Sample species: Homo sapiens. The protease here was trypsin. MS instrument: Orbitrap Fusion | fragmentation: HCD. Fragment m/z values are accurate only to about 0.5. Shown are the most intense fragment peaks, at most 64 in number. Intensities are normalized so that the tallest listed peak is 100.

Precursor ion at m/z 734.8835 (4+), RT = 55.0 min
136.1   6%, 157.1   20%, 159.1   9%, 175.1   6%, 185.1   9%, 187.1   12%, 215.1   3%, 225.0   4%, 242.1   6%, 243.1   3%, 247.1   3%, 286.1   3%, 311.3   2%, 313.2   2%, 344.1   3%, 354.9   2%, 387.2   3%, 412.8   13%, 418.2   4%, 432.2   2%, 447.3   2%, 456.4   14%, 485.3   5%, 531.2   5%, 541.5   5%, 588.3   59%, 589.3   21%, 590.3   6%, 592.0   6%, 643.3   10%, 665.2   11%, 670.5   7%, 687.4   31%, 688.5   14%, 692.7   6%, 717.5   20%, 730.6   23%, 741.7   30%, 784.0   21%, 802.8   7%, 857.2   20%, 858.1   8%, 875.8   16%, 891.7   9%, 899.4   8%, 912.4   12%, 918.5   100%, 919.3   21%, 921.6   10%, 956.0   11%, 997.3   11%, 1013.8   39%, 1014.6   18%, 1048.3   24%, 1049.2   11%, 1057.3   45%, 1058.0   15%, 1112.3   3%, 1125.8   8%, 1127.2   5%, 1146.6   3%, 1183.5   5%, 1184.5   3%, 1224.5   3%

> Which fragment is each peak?
- 175.1: y1
- 432.2: y3
- 531.2: y4
- 588.3: y5
- 687.4: y6
- 412.8: y7++
- 1224.5: y11
- 875.8: y23+++
- 899.4: y24+++
- 918.5: y25+++
- 185.1: b2
- 242.1: b3
- 313.2: b4
- 857.2: b16++
- 1057.3: b20++
- 1125.8: b21++
- 784.0: b22+++
- 921.6: b26+++
- 891.7: b17-H2O++
- 1048.3: b20-H2O++
- 157.1: a2 or y1-H2O
- 456.4: b9++ or y8++
- 956.0: y26+++ or y17-H2O++
- 1013.8: y18++ or b19++
- 730.6: p-H2O++++
- 159.1: imm. W
- 589.3: y5 iso1
- 688.5: y6 iso1

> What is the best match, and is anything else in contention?
ALGAEIVRTPTNARFDSPESHVGVAWR
Match confidence: 99%

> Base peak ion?
The signal at m/z 918.5 is annotated y25+++: the last 25 residues (GAEIVRTPTNARFDSPESHVGVAWR), charge 3+.

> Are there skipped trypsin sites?
The peptide has 2, after R8 and R14.

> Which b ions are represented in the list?
b2, b3, b4, b16, b20, b21, b22 and b26.